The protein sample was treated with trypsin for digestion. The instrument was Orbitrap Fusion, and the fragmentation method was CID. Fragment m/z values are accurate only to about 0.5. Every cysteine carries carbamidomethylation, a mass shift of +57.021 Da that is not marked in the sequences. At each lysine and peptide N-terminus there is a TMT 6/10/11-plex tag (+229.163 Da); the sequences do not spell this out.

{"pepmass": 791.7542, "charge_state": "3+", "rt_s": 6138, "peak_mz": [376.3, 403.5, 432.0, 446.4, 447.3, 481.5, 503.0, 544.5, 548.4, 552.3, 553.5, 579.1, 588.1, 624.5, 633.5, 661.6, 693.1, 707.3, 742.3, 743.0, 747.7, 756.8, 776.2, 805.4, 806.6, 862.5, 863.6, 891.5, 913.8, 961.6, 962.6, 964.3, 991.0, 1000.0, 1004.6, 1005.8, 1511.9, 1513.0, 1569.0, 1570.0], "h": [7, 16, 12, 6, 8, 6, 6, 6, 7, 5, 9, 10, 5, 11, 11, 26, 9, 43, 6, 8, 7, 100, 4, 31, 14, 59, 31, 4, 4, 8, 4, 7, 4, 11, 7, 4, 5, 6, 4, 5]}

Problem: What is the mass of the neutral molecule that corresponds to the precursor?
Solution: First m/z − 1.00728, then × 3: 2372.241 Da.

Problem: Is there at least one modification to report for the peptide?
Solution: No.

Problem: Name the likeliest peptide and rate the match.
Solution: HANPELLTCFVGPCTAK, probability 99%

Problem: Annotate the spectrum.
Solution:
376.3 y1+
447.3 y2+
548.4 y3+
805.4 y5+
403.5 y5++
862.5 y6+
432.0 y6++
961.6 y7+
481.5 y7++
742.3 y11++
552.3 b3+
891.5 b6+
446.4 b6++
1004.6 b7+
503.0 b7++
553.5 b8++
633.5 b9++
707.3 b10++
1511.9 b11+
756.8 b11++
1569.0 b12+
913.8 b14++
964.3 b15++
1000.0 b16++
544.5 b8-H2O++
624.5 b9-H2O++
747.7 b11-H2O++
806.6 y5+ iso1
863.6 y6+ iso1
962.6 y7+ iso1